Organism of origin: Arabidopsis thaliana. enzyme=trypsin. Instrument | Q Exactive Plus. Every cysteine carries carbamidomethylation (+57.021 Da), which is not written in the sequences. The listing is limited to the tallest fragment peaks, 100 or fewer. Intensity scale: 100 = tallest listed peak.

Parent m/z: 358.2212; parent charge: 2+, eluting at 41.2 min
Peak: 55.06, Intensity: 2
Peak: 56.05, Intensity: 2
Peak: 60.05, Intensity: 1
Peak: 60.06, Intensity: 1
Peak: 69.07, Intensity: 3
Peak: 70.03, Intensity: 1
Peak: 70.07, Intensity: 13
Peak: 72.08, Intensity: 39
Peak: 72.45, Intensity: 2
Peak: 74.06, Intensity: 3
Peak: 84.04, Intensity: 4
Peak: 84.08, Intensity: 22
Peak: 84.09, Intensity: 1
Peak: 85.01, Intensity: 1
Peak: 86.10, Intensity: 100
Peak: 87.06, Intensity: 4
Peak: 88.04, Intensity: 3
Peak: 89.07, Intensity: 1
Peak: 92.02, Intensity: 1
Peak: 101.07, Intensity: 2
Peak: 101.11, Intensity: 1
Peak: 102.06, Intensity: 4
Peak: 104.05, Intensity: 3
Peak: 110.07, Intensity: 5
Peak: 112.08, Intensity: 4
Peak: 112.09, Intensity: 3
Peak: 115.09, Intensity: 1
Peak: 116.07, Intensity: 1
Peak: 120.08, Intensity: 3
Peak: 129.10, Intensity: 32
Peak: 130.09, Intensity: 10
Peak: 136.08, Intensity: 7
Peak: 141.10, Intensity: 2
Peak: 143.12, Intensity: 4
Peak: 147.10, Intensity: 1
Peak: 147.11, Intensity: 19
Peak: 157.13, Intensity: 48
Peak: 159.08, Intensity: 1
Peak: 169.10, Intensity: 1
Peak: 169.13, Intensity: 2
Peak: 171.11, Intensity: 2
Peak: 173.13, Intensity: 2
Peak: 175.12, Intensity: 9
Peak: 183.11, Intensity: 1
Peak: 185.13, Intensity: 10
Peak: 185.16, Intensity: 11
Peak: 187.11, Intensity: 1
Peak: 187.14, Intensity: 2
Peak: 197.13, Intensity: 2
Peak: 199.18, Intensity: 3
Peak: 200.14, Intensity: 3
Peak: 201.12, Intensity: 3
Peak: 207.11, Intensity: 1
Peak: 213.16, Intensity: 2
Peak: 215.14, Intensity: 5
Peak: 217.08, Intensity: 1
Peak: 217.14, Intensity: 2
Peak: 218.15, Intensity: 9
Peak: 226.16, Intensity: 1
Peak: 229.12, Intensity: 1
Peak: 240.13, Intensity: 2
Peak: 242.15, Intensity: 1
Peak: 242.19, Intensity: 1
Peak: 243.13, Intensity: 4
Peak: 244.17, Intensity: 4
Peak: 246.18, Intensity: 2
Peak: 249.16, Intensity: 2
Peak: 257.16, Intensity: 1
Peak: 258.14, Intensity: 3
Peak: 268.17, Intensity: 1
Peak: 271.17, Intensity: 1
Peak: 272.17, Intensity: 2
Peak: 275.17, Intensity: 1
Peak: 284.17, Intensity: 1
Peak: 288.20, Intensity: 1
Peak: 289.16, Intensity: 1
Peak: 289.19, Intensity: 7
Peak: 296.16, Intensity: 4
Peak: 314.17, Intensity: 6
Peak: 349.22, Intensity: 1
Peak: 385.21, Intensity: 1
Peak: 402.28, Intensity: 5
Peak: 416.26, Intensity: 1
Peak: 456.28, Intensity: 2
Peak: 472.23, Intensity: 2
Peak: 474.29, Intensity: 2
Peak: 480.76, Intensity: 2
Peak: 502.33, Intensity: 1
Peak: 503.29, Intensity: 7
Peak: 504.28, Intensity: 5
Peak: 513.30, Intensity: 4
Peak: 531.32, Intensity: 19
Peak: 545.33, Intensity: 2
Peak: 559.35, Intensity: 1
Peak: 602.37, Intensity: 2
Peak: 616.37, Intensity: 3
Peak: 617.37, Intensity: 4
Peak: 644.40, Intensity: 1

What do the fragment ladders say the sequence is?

Precursor neutral mass is 714.428 Da (m/z 358.2212, charge state 2+).

y ions in order from the C-terminus, measured from water plus a proton (19.018):
y1 147.11: +128.09 = K
y2 218.15: +71.04 = A
y3 289.19: +71.04 = A
y4 402.28: +113.09 = L/I
y5 531.32: +129.04 = E
y6 644.40: +113.08 = L/I
Interval from the last y ion to the full peptide (MH+): 71.04 = A

The b-ion series, read from the N-terminus, with a start of 1.007 (one proton):
b2 185.13: +184.12 = a gap that may be A + L/I (this step gives no order)
b3 314.17: +129.04 = E

Match = AIELAAK, mass (calc.) = 714.428 Da. Note that the steps do not separate L from I.

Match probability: 99%
Labelled peaks: immonium E-18 (84.04) | immonium K-17 (84.08) | immonium L/I (86.10) | immonium K (101.11) | immonium E (102.06) | y1-18 (129.10) | y1-17 (130.09) | y1 (147.11) | a2 (157.13) | b2 (185.13) | y2-18 (200.14) | y2-17 (201.12) | internal-IE-28 (215.14) | y2 (218.15) | internal-IE (243.13) | y3 (289.19) | b3-18 (296.16) | b3 (314.17) | precursor-18^2+ (349.22) | internal-ELAA (385.21) | y4 (402.28) | y5-18 (513.30) | y5 (531.32) | y6 (644.40)